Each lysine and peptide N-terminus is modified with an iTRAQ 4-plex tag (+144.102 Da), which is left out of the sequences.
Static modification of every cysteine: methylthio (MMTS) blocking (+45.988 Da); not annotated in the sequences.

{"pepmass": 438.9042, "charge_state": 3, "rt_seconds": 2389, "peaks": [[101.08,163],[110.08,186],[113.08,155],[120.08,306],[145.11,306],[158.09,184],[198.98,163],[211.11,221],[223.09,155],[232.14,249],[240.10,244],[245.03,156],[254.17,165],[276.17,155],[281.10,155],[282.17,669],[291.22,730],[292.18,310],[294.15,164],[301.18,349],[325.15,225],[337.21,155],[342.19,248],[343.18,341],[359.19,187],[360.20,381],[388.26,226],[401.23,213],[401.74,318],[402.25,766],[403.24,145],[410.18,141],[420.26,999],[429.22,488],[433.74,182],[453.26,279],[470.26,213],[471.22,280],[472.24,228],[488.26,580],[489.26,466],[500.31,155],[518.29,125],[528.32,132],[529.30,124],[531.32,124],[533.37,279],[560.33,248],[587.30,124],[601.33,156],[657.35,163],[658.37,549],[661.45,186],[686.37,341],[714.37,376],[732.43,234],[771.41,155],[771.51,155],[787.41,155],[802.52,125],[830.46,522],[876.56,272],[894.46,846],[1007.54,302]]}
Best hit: HFVEGIQQGR
Confidence: confident
Other candidates: none in contention
Modified residues: only the fixed ones | Intensity explained: 30% | Backbone bonds with an ion: 7 of 9 | From protein: Imidazole glycerol phosphate synthase subunit HisF (hisF, B5EQF2) | Residues: 209-218 | Taxon: Acidithiobacillus ferrooxidans | Order taken from the database: F2-V3, G9-R10
Peak identities: y2 = 232.14 | y3 = 360.20 | y4 = 488.26 | y5 = 601.33 | y5^2 = 301.18 | y6 = 658.37 | y7 = 787.41 | b1 = 282.17 | b4 = 657.35 | b5 = 714.37 | y1-NH3 = 158.09 | y3-NH3 = 343.18 | y4-NH3 = 471.22 | a2 = 401.23 | a3 = 500.31 | F immonium = 120.08 | whole tag = 145.11

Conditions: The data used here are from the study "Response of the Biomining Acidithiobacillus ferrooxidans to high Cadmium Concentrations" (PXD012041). The sample originates from Acidithiobacillus ferrooxidans ATCC 53993. The sample: strain: ATCC 53993; material: cells; itraq mix: control (114), adapted to 100 mM CdSO4 (115), 60 min shock in 75 mM CdSO4 (116). Protease used: trypsin. The instrument used was TripleTOF 5600.